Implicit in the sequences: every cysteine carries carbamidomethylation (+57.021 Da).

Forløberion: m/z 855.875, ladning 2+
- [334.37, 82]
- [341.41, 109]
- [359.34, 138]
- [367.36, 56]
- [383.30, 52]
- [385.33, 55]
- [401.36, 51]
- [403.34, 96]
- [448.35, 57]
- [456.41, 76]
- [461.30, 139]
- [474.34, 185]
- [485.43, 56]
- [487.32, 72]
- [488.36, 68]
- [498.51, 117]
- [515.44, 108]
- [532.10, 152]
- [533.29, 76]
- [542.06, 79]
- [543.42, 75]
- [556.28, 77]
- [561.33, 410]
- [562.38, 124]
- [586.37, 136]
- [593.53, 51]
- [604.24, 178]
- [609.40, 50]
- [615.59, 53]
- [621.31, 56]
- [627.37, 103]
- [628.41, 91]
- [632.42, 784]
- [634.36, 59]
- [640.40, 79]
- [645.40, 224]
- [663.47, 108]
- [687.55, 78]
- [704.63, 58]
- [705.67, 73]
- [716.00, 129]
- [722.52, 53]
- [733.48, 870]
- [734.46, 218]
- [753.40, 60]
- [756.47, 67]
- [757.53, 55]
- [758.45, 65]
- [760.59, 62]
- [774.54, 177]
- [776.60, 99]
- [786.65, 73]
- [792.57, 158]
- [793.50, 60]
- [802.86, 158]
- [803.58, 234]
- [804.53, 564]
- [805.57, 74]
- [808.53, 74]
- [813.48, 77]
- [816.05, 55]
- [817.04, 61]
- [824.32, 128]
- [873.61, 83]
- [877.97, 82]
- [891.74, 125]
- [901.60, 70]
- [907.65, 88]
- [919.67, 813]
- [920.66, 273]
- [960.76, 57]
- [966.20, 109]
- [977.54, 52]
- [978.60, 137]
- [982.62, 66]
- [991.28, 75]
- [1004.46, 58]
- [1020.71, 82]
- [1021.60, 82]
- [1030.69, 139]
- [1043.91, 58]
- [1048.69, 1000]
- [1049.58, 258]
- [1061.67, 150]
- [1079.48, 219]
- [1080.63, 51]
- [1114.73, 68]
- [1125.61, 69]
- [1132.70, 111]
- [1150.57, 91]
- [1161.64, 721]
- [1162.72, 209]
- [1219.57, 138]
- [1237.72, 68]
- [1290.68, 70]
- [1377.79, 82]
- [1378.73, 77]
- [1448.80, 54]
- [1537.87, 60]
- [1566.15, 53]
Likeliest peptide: FDASELEDATASS(fo)PSR [leaning, 80%] / FDASELEDATASSPS(fo)R [doubtful, 10%]
Same sequence; the site is what is uncertain.
Source protein: Protein timeless (tim, P49021); Neutral mass: 1709.735 Da
Peak labels (first sequence):
* 1048.69 = y10
* 733.48 = y7
* 919.67 = y9
* 632.42 = y6
* 1161.64 = y11
* 804.53 = y8
* 561.33 = y5
* 920.66 = y9 M+1
* 1049.58 = y10 M+1
* 645.40 = b6-H2O
* 1079.48 = b10
* 734.46 = y7 M+1
* 1162.72 = y11 M+1
* 474.34 = y4
* 774.54 = b7-H2O
* 792.57 = b7
* 359.34 = y3
* 1219.57 = b12-H2O
* 978.60 = b9
* 562.38 = y5 M+1
* 341.41 = y3-H2O
* 663.47 = b6
* 1150.57 = b11
* 334.37 = b3
* 1377.79 = y13
* 1378.73 = y13 M+1
* 456.41 = y4-H2O
* 543.42 = y5-H2O
* 805.57 = y8 M+1
* 1290.68 = y12
* 901.60 = y9-H2O
* 1237.72 = b12
* 793.50 = b7 M+1
* 1448.80 = y14
* 1080.63 = b10 M+1

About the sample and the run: Material from Drosophila melanogaster was analysed. Sample conditions: strain: S2; material: cells, immunoprecipitated gel band. Peptides were generated by digestion with trypsin. Instrument and fragmentation method: LTQ Orbitrap Elite, CID. Expect fragment mass errors of up to 0.5 m/z.